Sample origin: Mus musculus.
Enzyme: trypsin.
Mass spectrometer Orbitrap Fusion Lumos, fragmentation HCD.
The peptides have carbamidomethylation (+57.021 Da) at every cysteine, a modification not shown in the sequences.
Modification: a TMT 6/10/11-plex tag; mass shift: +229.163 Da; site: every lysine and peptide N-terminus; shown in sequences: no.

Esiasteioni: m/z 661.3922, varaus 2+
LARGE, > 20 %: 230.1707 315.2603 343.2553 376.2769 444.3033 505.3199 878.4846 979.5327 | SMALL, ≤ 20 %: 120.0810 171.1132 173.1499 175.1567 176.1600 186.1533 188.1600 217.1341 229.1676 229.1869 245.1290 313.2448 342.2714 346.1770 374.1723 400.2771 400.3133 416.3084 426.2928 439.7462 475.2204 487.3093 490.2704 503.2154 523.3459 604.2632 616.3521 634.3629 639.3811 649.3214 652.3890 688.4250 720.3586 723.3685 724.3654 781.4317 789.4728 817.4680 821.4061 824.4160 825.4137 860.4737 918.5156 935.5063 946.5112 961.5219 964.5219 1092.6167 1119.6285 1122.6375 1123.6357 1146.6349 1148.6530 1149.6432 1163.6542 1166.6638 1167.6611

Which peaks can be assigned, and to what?
F immonium at 120.0810; PF-CO internal at 217.1341; intact tag at 230.1707; PF internal at 245.1290; a1 at 315.2603; b1 at 343.2553; TPF internal at 346.1770; PFE internal at 374.1723; y1 at 376.2769; a2 at 416.3084; b2-H2O at 426.2928; y5++ at 439.7462; b2 at 444.3033; TPFE internal at 475.2204; y2-H2O at 487.3093; y6++ at 490.2704; PFEE internal at 503.2154; y2 at 505.3199; b3-H2O at 523.3459; y3-H2O at 616.3521; y3 at 634.3629; parent-H2O++ at 652.3890; b4 at 688.4250; y4 at 781.4317; a5 at 789.4728; b5 at 817.4680; y5-H2O at 860.4737; y5 at 878.4846; a6 at 918.5156; b6 at 946.5112; y6-H2O at 961.5219; y6 at 979.5327

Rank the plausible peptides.
ITPFEEK
Conf.: 99%

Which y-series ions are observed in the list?
y1, y2, y3, y4, y5 and y6.

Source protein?
Malate dehydrogenase, mitochondrial (Mdh2, P08249), residues 308 to 314.

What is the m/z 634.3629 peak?
That's y3 at m/z 634.3629, in other words the last 3 residues (EEK), charge 1+.